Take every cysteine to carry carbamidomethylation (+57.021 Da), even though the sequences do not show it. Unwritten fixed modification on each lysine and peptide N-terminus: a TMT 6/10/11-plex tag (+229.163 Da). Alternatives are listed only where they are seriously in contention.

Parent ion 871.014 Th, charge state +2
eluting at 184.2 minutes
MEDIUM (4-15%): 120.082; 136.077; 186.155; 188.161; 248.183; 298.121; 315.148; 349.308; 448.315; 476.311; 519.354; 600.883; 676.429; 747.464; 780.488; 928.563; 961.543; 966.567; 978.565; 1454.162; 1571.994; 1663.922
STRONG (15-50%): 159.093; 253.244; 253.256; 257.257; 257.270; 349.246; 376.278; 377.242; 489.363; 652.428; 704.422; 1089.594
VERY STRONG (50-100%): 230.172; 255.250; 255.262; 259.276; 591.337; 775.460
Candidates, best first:
  FVDLAWQYLK (almost certain)
PTMs: only the fixed ones
Calculated mass: 1740.0016 Da
Share of listed intensity explained: 50%
Protein: Alpha-N-acetylglucosaminidase (MGAL_10B084829, A0A8B6D2W7)
Residues: 462-471
Taxon: Mytilus galloprovincialis
Peak annotations:
- y_1 +K, 376.278
- y_2 +L, 489.363
- y_3 +Y, 652.428
- y_4 +Q, 780.488
- y_5 +W, 966.567
- b_1 +F, 377.242
- b_2 +V, 476.311
- b_3 +D, 591.337
- b_4 +L, 704.422
- b_5 +A, 775.460
- b_6 +W, 961.543
- b_7 +Q, 1089.594
- a_1, 349.246
- a_2, 448.315
- a_4, 676.429
- a_5, 747.464
- imm F, 120.082
- imm Y, 136.077
- imm W, 159.093
- whole tag, 230.172

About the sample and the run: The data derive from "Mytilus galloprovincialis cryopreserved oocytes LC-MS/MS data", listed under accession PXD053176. The sample derives from Mytilus galloprovincialis. The study tests how two cryoprotectants, dimethyl sulfoxide and ethylene glycol, affect Mediterranean mussel oocytes, either alone with flash freezing or followed by monitored slow freezing, against seawater controls. Oocytes from four females were split into five treatments. The 20 samples were TMT-labelled and pooled, so each run holds a mix of conditions. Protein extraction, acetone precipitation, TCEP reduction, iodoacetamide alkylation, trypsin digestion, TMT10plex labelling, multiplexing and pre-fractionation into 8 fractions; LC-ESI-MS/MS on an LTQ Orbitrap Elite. Sample conditions: material: oocytes; multiplexed conditions: seawater control, DMSO 1.5 M, ethylene glycol 1.5 M, each cryoprotectant with flash freezing or monitored slow freezing; fraction: 8. Digestion enzyme: trypsin. The data come from LTQ Orbitrap Elite.